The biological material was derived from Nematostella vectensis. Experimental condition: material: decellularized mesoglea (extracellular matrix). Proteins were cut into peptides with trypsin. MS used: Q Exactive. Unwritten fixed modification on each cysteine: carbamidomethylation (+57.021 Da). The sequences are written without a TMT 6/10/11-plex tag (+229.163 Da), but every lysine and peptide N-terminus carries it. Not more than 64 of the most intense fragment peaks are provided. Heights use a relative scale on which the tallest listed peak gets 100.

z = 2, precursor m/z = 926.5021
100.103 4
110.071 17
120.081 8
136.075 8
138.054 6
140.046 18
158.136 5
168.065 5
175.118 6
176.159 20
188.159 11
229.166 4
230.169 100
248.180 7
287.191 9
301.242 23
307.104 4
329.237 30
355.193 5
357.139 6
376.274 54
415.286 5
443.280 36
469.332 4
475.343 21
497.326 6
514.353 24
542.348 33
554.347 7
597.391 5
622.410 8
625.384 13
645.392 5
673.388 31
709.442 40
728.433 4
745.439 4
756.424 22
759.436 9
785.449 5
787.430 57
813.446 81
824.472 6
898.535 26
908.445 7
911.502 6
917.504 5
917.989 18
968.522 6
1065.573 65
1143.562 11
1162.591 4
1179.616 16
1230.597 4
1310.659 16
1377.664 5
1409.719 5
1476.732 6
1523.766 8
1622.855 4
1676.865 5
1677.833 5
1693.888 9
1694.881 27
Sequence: VNVMNPGSDSFVK
P(correct): 0.99
Lower-ranked matches: -
Elemental formula: C76[13C]8H136N18[15N]2O24S; Monoisotopic mass: 1850.9966 Da; Precursor mass error: -3.8 ppm; Matched intensity: 65%; Species: Nematostella vectensis; Observed mass: 1850.990 Da; Residues whose order the peaks leave open: none
Peaks accounted for:
ion	m/z
tag ion	230.169
y8	1065.573
b5	787.430
y1	376.274
y4	709.442
b2	443.280
b3	542.348
b4	673.388
b1	329.237
a3	514.353
a1	301.242
y2	475.343
precursor-17^2	917.989
y9	1179.616
y10	1310.659
b9	1143.562
a5	759.436
y12	1523.766
immonium F	120.081
y3	622.410
b12	1476.732
y7	968.522
y5	824.472
y6	911.502
int PGSD	357.139
precursor-18^2	917.504
a4	645.392
a2	415.286
y11	1409.719
b11	1377.664
y9-17	1162.591
b10	1230.597